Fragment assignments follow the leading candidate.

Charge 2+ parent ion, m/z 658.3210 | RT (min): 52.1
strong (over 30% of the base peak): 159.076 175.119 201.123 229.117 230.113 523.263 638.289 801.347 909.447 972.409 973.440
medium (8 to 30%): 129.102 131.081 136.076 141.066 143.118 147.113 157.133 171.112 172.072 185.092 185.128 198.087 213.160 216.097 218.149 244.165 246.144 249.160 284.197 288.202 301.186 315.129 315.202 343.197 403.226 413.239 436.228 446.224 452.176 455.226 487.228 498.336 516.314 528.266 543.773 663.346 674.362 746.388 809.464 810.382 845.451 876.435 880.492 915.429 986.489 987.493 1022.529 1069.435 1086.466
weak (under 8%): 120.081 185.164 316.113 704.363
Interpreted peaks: y1 +K 147.113; y2 +A 218.149; y4 +NA 403.226; y5 +I 516.314; y6 +M(ox) 663.346; y7 +M(ox) 810.382; y8 +Y 973.440; y8(2+) 487.228; y9(2+) +L 543.773; b2 +SA 159.076; b3 +A 230.113; b4 +L 343.197; y1-18 129.102; y2-17 201.123; y7-64 746.388; y8-64 909.447; y8-64(2+) 455.226; y9-64 1022.529; b2-18 141.066; a2 131.081; a4 315.202; imm(Y) 136.076
Candidate: SAALYM(ox)M(ox)INAAK 99%
Mods: oxidation on M6 and oxidation on M7
Molecular formula: C56H94N14O18S2
Error: -2.8 ppm
Backbone bonds with an ion: 9 of 11
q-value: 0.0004
Protein: T-complex protein 1 subunit zeta (AXG93_777s1070, A0A176VNV5)
Location: 84-95
Observed mass: 1314.627 Da
Probably co-isolated: DLNGNYDSFNR (2+, m/z 657.79): y1 175.119; b2 229.117; y3 436.228; y4 523.263; y5 638.289; y6 801.347; y8 972.409

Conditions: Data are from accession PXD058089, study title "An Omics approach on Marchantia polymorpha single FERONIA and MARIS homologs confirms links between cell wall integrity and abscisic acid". Organism: Marchantia polymorpha. The protease here was trypsin. Fragment spectra were generated by HCD and measured on Q Exactive Plus.